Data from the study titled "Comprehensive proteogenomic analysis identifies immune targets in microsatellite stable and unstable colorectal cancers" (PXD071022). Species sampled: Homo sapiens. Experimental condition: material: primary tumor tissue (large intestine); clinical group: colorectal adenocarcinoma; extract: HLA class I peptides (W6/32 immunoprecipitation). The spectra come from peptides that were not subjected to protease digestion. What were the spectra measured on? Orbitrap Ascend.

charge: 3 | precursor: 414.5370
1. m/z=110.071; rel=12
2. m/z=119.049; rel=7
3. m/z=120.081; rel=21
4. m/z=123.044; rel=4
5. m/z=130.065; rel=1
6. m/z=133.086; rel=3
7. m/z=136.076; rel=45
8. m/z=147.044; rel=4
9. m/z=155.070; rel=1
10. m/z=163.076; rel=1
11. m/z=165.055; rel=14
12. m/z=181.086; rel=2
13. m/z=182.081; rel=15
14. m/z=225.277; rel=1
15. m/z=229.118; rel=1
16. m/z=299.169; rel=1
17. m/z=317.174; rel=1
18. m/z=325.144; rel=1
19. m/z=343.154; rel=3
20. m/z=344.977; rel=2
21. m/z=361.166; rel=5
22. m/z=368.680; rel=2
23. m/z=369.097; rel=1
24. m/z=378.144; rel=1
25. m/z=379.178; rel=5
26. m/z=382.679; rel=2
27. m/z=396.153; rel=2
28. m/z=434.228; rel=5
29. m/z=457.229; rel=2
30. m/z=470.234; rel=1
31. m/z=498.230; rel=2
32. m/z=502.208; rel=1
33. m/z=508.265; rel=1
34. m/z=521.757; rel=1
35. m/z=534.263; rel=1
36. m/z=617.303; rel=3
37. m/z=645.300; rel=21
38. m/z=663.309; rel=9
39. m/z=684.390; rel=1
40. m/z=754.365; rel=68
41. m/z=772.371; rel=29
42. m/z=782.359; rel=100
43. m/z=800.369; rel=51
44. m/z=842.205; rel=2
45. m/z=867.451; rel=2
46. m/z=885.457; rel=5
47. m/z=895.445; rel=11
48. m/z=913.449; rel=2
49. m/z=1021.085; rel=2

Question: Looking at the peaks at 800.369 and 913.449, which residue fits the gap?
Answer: The separation is 113.080, consistent with leucine or isoleucine (L/I) at residue mass 113.084.

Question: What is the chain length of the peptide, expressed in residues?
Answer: 9 residues long.

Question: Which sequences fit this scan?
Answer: EERTFHIFY - 0.98

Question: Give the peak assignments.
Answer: 110.071 is immonium H | 120.081 is immonium F | 136.076 is immonium Y | 182.081 is y1 | 457.229 is b7++ | 498.230 is b4-H2O | 521.757 is b8-H2O++ | 534.263 is ERTF internal | 645.300 is b5-H2O | 663.309 is b5 | 772.371 is a6 | 782.359 is b6-H2O | 800.369 is b6 | 885.457 is a7 | 895.445 is b7-H2O | 913.449 is b7